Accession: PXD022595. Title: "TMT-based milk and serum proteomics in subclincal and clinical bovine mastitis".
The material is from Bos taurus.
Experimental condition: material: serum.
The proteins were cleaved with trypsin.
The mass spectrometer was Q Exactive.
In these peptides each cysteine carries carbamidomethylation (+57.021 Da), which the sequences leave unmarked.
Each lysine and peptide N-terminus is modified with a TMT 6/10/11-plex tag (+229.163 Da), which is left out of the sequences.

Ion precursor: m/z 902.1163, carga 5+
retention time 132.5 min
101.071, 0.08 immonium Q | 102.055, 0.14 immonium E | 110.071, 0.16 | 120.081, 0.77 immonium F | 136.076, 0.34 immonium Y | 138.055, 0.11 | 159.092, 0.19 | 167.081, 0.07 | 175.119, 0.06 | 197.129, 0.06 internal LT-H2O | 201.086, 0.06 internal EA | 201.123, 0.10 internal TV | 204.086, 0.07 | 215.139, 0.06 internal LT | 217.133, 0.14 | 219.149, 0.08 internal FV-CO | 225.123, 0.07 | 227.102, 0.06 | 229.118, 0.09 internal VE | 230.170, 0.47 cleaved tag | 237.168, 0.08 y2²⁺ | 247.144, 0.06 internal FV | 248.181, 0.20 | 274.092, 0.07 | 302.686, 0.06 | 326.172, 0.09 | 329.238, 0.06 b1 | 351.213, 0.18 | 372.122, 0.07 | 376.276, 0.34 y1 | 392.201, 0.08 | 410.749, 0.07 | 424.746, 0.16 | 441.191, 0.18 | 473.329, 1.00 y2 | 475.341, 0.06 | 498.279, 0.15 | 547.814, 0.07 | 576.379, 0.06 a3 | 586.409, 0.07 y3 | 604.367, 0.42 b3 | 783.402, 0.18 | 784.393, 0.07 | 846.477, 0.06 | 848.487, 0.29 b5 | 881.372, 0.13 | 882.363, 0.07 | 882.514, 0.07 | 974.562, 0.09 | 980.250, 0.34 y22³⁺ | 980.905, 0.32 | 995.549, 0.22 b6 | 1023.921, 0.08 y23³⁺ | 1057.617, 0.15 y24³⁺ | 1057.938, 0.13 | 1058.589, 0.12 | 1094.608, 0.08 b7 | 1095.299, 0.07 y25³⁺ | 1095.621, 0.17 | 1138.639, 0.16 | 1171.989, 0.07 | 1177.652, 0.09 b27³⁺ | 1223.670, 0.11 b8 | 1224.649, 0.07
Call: VFQPFFVELTMPYSVIRGEAFTLKATVLNYLPK, 90%
Mods: only the fixed ones; Formula: C208[13C]12H340N43[15N]3O52S; Monoisotopic mass: 4505.5409 Da; Intensity explained: 59%; Bonds covered: 13 of 32; Protein: Alpha-2-macroglobulin (A2M, Q7SIH1); Position in protein: 790-822; Taxon: Bos taurus; Neutral mass: 4505.545 Da; Residues the ladder does not order: F2-Q3, P4-F5, P12-V27, L28-Y30